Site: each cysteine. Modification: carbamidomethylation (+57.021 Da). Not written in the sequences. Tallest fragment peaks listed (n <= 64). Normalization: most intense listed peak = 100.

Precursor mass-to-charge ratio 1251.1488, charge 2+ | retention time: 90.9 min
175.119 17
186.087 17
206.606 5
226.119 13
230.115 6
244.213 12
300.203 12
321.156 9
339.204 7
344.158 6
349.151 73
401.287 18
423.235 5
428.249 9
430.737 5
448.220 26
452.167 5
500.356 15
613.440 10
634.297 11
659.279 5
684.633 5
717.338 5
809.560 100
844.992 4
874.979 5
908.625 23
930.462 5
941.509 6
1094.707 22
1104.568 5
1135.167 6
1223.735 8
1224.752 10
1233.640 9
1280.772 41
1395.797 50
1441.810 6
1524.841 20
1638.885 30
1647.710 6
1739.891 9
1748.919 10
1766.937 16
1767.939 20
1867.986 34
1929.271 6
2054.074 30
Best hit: NAYVWTQNEN[Deamidated]GEWVPVLVLLR (0.99)
Modified residues: deamidation on N10
Elemental formula: C116H173N29O33
Theoretical neutral mass: 2500.2751 Da
Error: +3.2 ppm
Share of listed intensity explained: 78%
Cleavages seen: 16 of 20
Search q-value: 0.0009
Annotated peaks: {"y1": 175.119, "y3": 401.287, "y4": 500.356, "y5": 613.440, "y7": 809.560, "y8": 908.625, "y9": 1094.707, "y11": 1280.772, "y12": 1395.797, "y13": 1524.841, "y14": 1638.885, "y15": 1766.937, "y16": 1867.986, "y17": 2054.074, "b2": 186.087, "b3": 349.151, "b4": 448.220, "b5": 634.297, "y15-H2O": 1748.919, "b6-H2O": 717.338, "a3": 321.156, "int. TQ": 230.115, "int. TQN": 344.158, "y15 isotope": 1767.939}

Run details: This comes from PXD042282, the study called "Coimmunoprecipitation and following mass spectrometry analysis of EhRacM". Origin (species): Entamoeba histolytica HM-1:IMSS. The study asks which proteins bind the Rho small GTPase EhRacM, a negative regulator of macropinocytosis in Entamoeba histolytica. HA-tagged EhRacM and an empty HA vector (mock) were expressed in trophozoites, crosslinked, and immunoprecipitated with anti-HA. Three independent co-IP pairs were analysed by shotgun proteomics. Experimental condition: strain: HM-1:IMSS; material: trophozoites; genotype: empty vector (pEhEx-HA mock); treatment: DSP crosslinking; medium: BIS medium; extract: anti-HA co-immunoprecipitation eluate. Proteolysis was carried out with trypsin. Instrument used: Orbitrap Fusion Lumos.